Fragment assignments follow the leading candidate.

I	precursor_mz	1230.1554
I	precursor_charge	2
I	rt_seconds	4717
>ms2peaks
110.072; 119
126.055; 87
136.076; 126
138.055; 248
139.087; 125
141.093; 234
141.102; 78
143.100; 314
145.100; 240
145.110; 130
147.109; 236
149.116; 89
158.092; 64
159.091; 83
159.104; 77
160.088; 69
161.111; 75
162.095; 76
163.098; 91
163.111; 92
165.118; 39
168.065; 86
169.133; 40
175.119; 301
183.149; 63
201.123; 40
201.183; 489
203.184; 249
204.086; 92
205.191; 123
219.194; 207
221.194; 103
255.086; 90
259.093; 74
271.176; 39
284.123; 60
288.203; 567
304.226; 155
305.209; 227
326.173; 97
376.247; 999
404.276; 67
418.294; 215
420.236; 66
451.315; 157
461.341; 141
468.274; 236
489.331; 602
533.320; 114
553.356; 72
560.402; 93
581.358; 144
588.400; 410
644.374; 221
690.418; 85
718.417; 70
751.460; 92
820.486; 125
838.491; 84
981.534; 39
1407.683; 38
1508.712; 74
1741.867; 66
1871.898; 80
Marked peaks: y1 at 175.119, y2 at 288.203, y5 at 644.374, y12 at 1407.683, y13 at 1508.712, y16 at 1871.898, b1 at 376.247, b2 at 489.331, b3 at 588.400, b4 at 751.460, b5 at 838.491, y1-NH3 at 158.092, y2-NH3 at 271.176, b5-H2O at 820.486, a2 at 461.341, a3 at 560.402, int SI at 201.123, immonium Y at 136.076, intact tag at 305.209
Rank 1: [iTRAQ8plex]-ALVYSITAQSTFNDLQDLR
Posterior probability: 0.99
Other contenders: none found
Mods: an iTRAQ 8-plex tag on the N-terminus
Precursor error: -2.0 ppm
Explained intensity: 43%
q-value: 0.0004
Neutral mass: 2458.296 Da
Termini: one end was not made by the enzyme

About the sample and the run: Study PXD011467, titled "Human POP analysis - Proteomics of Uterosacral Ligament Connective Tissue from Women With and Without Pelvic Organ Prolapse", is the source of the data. Organism(s): Homo sapiens. Sample details: material: uterosacral ligament connective tissue. Digestion: trypsin. The experiment used Q Exactive as its mass spectrometer.